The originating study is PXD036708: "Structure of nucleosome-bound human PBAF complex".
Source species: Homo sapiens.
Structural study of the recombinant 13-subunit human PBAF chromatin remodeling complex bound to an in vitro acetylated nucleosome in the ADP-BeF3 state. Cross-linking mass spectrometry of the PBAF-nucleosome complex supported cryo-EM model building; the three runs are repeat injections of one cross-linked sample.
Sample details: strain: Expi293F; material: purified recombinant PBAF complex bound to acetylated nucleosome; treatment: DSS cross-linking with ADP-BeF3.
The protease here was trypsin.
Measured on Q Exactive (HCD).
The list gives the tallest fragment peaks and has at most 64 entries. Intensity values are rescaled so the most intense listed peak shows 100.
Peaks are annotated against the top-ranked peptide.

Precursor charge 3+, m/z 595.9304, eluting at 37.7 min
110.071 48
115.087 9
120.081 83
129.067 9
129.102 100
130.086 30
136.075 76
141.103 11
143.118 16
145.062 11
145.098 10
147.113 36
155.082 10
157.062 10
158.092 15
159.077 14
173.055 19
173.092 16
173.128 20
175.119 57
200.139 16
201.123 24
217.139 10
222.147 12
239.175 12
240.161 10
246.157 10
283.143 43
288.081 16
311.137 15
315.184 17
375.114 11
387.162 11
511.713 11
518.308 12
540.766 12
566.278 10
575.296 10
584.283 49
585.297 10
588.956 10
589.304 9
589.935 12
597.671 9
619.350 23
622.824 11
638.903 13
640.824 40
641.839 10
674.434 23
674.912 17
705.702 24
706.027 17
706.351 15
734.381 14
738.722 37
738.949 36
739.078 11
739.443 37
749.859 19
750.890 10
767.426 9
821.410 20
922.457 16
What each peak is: 145.062 is a2 | 158.092 is y1-NH3 | 173.055 is b2 | 175.119 is y1 | 288.081 is b3 | 375.114 is b4 | 518.308 is y5 | 540.766 is y11++ | 584.283 is y12++ | 589.935 is precursor-H2O+++ | 619.350 is y6 | 640.824 is y13++ | 706.351 is y14++ | 734.381 is y7 | 749.859 is y15++ | 821.410 is y8 | 922.457 is y9
Likeliest peptide: DGDSMISSATSDTGSAKR
Estimated probability: 0.90
Other candidates: none
Chemical formula: C68H116N22O32S | Calculated mass: 1784.7847 Da | Intensity explained: 26% | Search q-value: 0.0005 | From protein: Protein polybromo-1 (PBRM1, Q86U86) | Residues: 495-512 | Precursor neutral mass: 1784.769 Da | Stretches of unproven order: D1-G2, S8-A9, G14-K17